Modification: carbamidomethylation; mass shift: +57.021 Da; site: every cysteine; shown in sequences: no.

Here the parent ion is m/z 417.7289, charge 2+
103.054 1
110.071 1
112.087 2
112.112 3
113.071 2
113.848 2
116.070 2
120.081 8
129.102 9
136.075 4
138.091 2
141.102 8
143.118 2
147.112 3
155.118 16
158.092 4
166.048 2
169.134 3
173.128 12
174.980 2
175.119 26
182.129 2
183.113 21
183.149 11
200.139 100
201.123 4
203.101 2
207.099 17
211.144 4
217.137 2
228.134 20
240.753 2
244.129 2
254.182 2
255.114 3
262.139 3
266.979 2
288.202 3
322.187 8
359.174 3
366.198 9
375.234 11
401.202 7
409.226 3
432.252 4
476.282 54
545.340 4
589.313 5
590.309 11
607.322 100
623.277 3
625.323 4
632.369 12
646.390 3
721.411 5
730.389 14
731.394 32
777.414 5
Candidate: NLMTSLR
Match probability: 98%
Modifications: none
Formula: C34H63N11O11S
Theoretical neutral mass: 833.4429 Da
Precursor mass error: +0.4 ppm
Matched intensity: 60%
Bond coverage: 5 of 6
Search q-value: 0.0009
Organism: Drosophila melanogaster
Observed mass: 833.443 Da
Order not fixed by the main ion series: N1-L2
Labelled peaks:
| m/z | ion |
|---|---|
| 175.119 | y1 |
| 288.202 | y2 |
| 375.234 | y3 |
| 476.282 | y4 |
| 607.322 | y5 |
| 228.134 | b2 |
| 359.174 | b3 |
| 158.092 | y1-NH3 |
| 589.313 | y5-H2O |
| 200.139 | a2 |
| 173.128 | int SL-CO |
| 183.113 | int SL-H2O |
| 201.123 | int SL |
| 112.087 | imm. R-NH3 |

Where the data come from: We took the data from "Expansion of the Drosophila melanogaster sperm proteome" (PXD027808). Species of origin: Drosophila melanogaster. Recorded for this sample: strain: w1118; material: sperm from seminal vesicles; time: 7 days old; medium: cornmeal medium. Proteins were digested with trypsin. Instrument = Q Exactive.